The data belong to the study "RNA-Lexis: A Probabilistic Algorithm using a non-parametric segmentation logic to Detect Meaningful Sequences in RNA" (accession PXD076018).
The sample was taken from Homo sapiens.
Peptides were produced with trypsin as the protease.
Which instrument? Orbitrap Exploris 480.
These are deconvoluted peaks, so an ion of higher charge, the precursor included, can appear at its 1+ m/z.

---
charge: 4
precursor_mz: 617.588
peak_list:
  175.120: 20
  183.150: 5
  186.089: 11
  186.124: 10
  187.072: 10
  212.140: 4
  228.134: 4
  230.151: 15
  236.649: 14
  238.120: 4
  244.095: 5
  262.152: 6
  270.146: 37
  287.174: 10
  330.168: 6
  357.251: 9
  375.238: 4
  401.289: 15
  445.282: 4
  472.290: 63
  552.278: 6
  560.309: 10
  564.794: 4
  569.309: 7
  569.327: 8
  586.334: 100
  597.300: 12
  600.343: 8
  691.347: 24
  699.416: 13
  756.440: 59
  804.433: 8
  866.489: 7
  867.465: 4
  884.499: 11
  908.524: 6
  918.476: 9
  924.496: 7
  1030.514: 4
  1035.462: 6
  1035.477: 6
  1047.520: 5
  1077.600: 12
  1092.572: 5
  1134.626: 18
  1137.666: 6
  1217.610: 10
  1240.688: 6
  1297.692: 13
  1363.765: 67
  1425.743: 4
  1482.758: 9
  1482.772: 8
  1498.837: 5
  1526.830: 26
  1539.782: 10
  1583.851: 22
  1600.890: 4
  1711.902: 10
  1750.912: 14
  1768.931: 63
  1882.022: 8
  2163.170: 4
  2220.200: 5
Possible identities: {"[Carbamidomethyl]-TKPIVKPQTSPEYGQGINPISR": "30%", "TKPIVK[Carbamidomethyl]PQTSPEYGQGINPISR": "30%"}
These differ only in where the modification sits.
Peak identities (best match):
175.120: y1
186.089: internal GQ
228.134: y4-NH3^2+
236.649: y4^2+
262.152: y2
270.146: b2-NH3
287.174: b2
375.238: y3
472.290: y4
569.309: y5-NH3
586.334: y5
699.416: y6
756.440: y7
866.489: y8-H2O
867.465: y8-NH3
884.499: y8
924.496: y9-NH3
1137.666: b10
1363.765: b12
1498.837: a13
1526.830: b13
1583.851: b14
1711.902: b15
1750.912: b16-H2O
1768.931: b16
1882.022: b17
2163.170: y20-H2O